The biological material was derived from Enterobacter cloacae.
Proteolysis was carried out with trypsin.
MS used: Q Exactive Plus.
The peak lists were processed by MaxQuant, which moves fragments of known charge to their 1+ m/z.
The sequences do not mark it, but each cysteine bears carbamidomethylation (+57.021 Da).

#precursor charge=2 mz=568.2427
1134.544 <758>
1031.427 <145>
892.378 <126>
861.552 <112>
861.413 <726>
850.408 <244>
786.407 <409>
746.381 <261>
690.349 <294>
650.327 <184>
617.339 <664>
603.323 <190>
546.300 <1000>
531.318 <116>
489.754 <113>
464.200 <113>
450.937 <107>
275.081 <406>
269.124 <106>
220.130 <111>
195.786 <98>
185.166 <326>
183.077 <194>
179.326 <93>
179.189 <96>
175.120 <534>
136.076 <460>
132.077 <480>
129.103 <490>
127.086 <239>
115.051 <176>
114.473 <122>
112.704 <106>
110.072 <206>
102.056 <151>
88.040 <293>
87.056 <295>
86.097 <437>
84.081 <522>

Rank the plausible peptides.
NCDEAGGLSGR (prob. 99%)

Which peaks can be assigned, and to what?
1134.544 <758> [?]
1031.427 <145> [?]
892.378 <126> [?]
861.552 <112> [?]
861.413 <726> [y9+]
850.408 <244> [?]
786.407 <409> [?]
746.381 <261> [y8+]
690.349 <294> [?]
650.327 <184> [?]
617.339 <664> [y7+]
603.323 <190> [?]
546.300 <1000> [y6+]
531.318 <116> [?]
489.754 <113> [?]
464.200 <113> [?]
450.937 <107> [?]
275.081 <406> [b2+]
269.124 <106> [?]
220.130 <111> [?]
195.786 <98> [?]
185.166 <326> [?]
183.077 <194> [?]
179.326 <93> [?]
179.189 <96> [?]
175.120 <534> [y1+]
136.076 <460> [?]
132.077 <480> [?]
129.103 <490> [?]
127.086 <239> [?]
115.051 <176> [?]
114.473 <122> [?]
112.704 <106> [?]
110.072 <206> [?]
102.056 <151> [E immonium]
88.040 <293> [D immonium]
87.056 <295> [a1+]
86.097 <437> [L/I immonium]
84.081 <522> [?]

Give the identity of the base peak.
The ion y6+ gives the peak at m/z 546.300; it corresponds to the last 6 residues (GGLSGR), charge 1+.

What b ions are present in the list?
b2.